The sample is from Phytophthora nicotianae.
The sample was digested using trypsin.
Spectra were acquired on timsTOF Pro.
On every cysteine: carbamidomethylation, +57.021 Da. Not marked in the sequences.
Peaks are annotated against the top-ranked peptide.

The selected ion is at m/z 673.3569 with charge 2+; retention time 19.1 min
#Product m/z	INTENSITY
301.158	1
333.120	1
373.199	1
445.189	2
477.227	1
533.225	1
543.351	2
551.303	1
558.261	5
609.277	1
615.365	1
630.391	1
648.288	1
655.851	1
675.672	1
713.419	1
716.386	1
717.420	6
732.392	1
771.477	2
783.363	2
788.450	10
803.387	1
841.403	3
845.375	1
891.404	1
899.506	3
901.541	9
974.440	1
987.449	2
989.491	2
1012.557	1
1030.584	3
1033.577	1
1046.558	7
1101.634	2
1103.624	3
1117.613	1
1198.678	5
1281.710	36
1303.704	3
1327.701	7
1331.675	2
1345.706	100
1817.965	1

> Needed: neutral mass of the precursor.
Computed: 1344.699 Da. Method: (m/z − 1.00728) × 2.

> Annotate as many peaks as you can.
y5 = 543.35 | y6 +S = 630.39 | y7 +S = 717.42 | y8 +A = 788.45 | y9 +L = 901.54 | y10 +E = 1030.58 | y11 +A = 1101.63 | y12 +P = 1198.68 | b5 = 558.26 | b10 = 987.45 | y10-H2O = 1012.56 | parent = 1345.71

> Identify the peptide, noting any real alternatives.
* M(+15.99)PAELASSPSIVK (confidence 99%)

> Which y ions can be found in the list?
y5, y6, y7, y8, y9, y10, y11 and y12.

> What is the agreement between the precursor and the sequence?
Taking 673.3552 as the calculated m/z, the error equals +2.5 ppm.

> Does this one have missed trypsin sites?
No missed sites.

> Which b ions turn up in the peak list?
b5 and b10.